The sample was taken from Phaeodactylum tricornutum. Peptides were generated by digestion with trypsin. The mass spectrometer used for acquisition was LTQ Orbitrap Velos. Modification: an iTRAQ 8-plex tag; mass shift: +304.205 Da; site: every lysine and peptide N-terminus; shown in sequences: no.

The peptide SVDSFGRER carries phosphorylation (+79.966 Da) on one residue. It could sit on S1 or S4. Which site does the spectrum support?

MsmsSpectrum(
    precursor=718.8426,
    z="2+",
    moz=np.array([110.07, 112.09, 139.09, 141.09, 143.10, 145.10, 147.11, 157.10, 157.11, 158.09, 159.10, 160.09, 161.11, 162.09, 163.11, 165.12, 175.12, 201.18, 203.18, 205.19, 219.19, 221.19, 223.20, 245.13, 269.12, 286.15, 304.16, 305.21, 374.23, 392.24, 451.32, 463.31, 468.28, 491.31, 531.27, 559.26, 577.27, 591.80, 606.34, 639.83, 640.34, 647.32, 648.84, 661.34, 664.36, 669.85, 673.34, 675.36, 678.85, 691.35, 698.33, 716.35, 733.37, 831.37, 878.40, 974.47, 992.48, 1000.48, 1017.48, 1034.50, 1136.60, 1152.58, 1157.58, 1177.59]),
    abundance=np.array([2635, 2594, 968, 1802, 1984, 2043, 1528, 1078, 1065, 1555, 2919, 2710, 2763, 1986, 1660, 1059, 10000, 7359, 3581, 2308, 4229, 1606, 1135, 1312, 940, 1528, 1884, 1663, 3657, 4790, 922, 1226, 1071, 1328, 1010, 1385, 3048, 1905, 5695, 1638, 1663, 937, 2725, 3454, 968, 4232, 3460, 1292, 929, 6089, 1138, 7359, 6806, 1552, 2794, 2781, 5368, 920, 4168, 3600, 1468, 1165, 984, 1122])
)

A modification at S4 accounts for b1 at 392.24, b3 at 606.34 and y6 at 831.37, whereas one at S1 does not. The modification is placed on S4, which gives SVDS[Phospho]FGRER.

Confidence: 99%
Fragment matches: 112.09 imm. R-17, 158.09 y1-17, 175.12 y1, 286.15 y2-18, 304.16 y2, 305.21 intact tag, 392.24 b1, 463.31 a2, 491.31 b2, 606.34 b3, 647.32 y5-17, 664.36 y5, 669.85 precursor-98^2+, 675.36 b4-98, 733.37 y6-98, 831.37 y6